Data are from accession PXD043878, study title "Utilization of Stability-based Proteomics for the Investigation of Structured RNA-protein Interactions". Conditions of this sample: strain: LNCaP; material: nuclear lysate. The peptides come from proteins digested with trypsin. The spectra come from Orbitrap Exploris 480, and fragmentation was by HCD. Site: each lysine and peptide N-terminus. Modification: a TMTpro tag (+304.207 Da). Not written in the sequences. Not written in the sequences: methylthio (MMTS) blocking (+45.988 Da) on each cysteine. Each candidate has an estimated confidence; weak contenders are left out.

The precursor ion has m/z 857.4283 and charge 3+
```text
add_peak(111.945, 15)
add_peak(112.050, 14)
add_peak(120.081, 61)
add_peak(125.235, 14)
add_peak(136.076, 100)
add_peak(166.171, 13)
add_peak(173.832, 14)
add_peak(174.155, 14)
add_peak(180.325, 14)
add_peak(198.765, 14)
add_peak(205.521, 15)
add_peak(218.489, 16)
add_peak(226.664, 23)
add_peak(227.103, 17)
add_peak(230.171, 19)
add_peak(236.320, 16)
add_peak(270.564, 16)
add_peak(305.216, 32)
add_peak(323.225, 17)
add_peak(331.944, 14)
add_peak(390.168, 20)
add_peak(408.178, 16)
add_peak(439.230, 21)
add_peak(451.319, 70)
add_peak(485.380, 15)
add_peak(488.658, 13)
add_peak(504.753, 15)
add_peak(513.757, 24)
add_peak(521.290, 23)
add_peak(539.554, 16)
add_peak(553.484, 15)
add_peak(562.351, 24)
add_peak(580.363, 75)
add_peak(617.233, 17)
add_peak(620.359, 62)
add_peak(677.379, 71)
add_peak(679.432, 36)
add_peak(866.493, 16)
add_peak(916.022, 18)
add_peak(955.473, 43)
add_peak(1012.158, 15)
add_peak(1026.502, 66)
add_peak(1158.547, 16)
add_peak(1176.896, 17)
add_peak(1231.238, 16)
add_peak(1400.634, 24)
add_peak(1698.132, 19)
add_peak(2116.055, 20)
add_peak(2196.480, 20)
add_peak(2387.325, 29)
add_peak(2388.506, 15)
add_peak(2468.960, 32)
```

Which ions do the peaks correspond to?
| m/z | ion |
|---|---|
| 120.08 | imm. F |
| 136.08 | imm. Y |
| 305.22 | tag ion |
| 451.32 | y1 |
| 521.29 | b2 |
| 562.35 | y2-H2O |
| 580.36 | y2 |
| 620.36 | b3 |
| 677.38 | b4 |
| 679.43 | y3 |
| 955.47 | b6 |
| 1026.50 | b7 |
| 1400.63 | b11 |

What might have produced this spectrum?
SEVGYDAMAGDFVNMVEK
Match confidence: 0.99

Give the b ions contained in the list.
b2, b3, b4, b6, b7 and b11.

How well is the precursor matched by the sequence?
With a calculated m/z of 857.4303, the error comes to -2.3 ppm.

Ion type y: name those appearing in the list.
y1, y2 and y3.